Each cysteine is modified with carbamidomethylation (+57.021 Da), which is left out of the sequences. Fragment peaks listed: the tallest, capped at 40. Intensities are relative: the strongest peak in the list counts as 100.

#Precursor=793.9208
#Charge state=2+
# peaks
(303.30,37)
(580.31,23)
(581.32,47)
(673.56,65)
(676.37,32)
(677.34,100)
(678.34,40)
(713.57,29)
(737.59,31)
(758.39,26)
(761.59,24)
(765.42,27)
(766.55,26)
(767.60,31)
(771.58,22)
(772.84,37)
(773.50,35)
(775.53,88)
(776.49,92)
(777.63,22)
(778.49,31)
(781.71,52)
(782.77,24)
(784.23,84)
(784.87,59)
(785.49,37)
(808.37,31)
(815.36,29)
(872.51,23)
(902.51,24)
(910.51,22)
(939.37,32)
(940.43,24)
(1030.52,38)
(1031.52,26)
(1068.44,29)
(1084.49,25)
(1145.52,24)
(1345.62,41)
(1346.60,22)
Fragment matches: 673.56 is y11 2+ | 784.87 is precursor-H2O 2+ | 1345.62 is y11 | 1030.52 is y8 | 303.30 is y2 | 676.37 is y5 | 737.59 is y12 2+ | 1031.52 is y8 iso1 | 1145.52 is y9 | 902.51 is y7 | 1346.60 is y11 iso1
Candidates: {"IQSLDQLLEEDKR": 0.99}
Modified residues: none | Matched intensity: 26% | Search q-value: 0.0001 | Precursor neutral mass: 1585.827 Da

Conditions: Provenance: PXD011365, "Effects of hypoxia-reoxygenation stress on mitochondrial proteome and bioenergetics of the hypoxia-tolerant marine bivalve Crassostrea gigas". The sample is from Magallana gigas. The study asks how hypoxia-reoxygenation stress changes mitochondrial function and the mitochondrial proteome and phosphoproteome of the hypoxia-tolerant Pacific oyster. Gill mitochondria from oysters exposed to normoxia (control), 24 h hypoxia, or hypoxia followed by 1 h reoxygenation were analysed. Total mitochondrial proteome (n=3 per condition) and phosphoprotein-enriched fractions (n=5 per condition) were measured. Experimental condition: material: gill mitochondria; extract: phosphoprotein-enriched mitochondrial proteins. Enzyme: trypsin. MS2 resolution: low (0.5 m/z tolerance).